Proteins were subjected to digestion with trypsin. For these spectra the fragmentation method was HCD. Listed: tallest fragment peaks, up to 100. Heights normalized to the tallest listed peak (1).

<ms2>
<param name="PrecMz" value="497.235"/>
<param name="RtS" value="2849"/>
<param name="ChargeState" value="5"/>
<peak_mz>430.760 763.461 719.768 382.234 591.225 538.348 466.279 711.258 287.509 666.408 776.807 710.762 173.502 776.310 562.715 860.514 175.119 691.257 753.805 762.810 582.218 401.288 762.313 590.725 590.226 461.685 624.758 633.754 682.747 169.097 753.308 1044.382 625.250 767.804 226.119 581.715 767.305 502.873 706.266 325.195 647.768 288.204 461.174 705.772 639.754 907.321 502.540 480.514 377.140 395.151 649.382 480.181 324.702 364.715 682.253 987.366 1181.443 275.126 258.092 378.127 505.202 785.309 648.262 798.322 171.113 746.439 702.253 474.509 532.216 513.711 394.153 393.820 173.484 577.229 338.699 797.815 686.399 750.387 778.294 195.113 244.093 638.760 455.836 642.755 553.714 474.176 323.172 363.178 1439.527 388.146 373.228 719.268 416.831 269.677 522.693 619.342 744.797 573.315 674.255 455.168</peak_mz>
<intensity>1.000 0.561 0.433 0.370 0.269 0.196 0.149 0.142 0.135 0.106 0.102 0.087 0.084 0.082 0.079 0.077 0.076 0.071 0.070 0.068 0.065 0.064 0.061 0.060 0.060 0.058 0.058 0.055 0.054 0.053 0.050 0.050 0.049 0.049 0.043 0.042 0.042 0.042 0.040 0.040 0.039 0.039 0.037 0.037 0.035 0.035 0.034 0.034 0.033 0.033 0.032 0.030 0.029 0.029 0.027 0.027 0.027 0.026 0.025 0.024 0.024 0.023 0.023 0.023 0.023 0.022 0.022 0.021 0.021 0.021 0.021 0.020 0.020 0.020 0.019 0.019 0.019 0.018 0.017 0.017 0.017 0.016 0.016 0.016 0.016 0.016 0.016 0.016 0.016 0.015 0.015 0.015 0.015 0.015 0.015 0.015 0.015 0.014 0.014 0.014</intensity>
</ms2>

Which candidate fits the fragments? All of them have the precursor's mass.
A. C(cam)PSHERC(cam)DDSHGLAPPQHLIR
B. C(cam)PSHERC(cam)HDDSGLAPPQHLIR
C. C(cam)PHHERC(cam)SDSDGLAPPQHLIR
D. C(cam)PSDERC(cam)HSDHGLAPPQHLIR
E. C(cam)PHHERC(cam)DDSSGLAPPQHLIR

C, i.e. C(cam)PHHERC(cam)SDSDGLAPPQHLIR.

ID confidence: 99%
Interpreted peaks:
m/z 430.760: y7++
m/z 763.461: y6
m/z 719.768: b12++
m/z 382.234: y6++
m/z 538.348: y4
m/z 466.279: y8++
m/z 711.258: b12-NH3++
m/z 287.509: y7+++
m/z 666.408: y5
m/z 776.807: b13++ M+1
m/z 710.762: b12-H2O++
m/z 776.310: b13++
m/z 860.514: y7
m/z 175.119: y1
m/z 691.257: b11++
m/z 401.288: y3
m/z 590.725: b9++ M+1
m/z 590.226: b9++
m/z 682.747: b11-NH3++
m/z 169.097: AP internal
m/z 767.804: b13-NH3++
m/z 226.119: PQ internal
m/z 581.715: b9-NH3++
m/z 767.305: b13-H2O++
m/z 325.195: y5-NH3++
m/z 288.204: y2
m/z 461.174: b11+++
m/z 480.514: b12+++ M+1
m/z 377.140: b3-H2O
m/z 395.151: b3
m/z 649.382: y5-NH3
m/z 480.181: b12+++
m/z 682.253: b11-H2O++
m/z 275.126: HH internal
m/z 258.092: b2
m/z 171.113: GL internal
m/z 746.439: y6-NH3
m/z 532.216: b4
m/z 394.153: b9+++ M+1
m/z 393.820: b9+++
m/z 686.399: PPQHLI internal
m/z 195.113: PP internal
m/z 323.172: PPQ internal
m/z 363.178: PQH internal
m/z 269.677: y4++
m/z 573.315: PPQHL internal